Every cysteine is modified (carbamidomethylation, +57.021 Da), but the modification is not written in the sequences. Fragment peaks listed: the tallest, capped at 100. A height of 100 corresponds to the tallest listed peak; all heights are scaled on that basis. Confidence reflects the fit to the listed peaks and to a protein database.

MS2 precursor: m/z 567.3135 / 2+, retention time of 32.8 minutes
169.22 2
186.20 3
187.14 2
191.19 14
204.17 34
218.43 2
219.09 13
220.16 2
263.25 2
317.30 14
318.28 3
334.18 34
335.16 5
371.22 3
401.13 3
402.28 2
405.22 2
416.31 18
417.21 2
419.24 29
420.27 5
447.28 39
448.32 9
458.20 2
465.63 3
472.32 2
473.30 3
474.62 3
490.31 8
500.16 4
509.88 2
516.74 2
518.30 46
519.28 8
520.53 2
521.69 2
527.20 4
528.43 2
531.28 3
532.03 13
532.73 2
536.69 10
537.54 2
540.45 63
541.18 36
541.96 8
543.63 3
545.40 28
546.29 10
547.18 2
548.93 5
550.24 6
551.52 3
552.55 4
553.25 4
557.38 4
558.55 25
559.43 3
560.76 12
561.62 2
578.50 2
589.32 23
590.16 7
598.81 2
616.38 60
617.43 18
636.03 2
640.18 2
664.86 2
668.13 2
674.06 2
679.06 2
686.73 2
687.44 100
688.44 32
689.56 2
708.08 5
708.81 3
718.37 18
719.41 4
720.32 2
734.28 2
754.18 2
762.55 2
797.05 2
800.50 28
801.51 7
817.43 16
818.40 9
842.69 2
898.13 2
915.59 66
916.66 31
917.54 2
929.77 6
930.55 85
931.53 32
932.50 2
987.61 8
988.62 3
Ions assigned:
  204.17 y2
  317.30 y3
  416.31 y4
  545.40 y5
  616.38 y6
  687.44 y7
  800.50 y8
  915.59 y9
  532.03 y10++
  219.09 b2
  334.18 b3
  447.28 b4
  518.30 b5
  589.32 b6
  718.37 b7
  817.43 b8
  930.55 b9
  987.61 b10
  186.20 y2-H2O
  191.19 a2
  419.24 a4
  490.31 a5
  558.55 precursor-H2O++
  417.21 y4 isotope
  448.32 b4 isotope
  519.28 b5 isotope
  546.29 y5 isotope
  590.16 b6 isotope
  617.43 y6 isotope
  688.44 y7 isotope
  719.41 b7 isotope
  801.51 y8 isotope
  818.40 b8 isotope
  916.66 y9 isotope
  931.53 b9 isotope
  988.62 b10 isotope
Ranking:
1. AFDIAAEVLGK (very strong)
Modifications: none
Formula: C52H84N12O16
Monoisotopic mass: 1132.6128 Da
Matched intensity: 76%
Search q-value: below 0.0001
Residues whose order the peaks leave open: none

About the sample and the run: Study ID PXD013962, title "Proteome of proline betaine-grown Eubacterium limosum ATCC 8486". Taxon: Eubacterium limosum. The study asks which enzymes let the human gut acetogen Eubacterium limosum demethylate proline betaine to N-methyl proline. Cells grown on defined medium with proline betaine were profiled by proteomics, and the proteomes were compared with lactate-grown cells to find the proline betaine:tetrahydrofolate methyltransferase system. Conditions of this sample: strain: ATCC 8486; material: cells; medium: defined medium with 50 mM proline betaine; treatment: growth substrate proline betaine. The digestion used trypsin. Instrument for these spectra: Orbitrap Fusion. The fragment scans are low resolution (about ±0.5 m/z).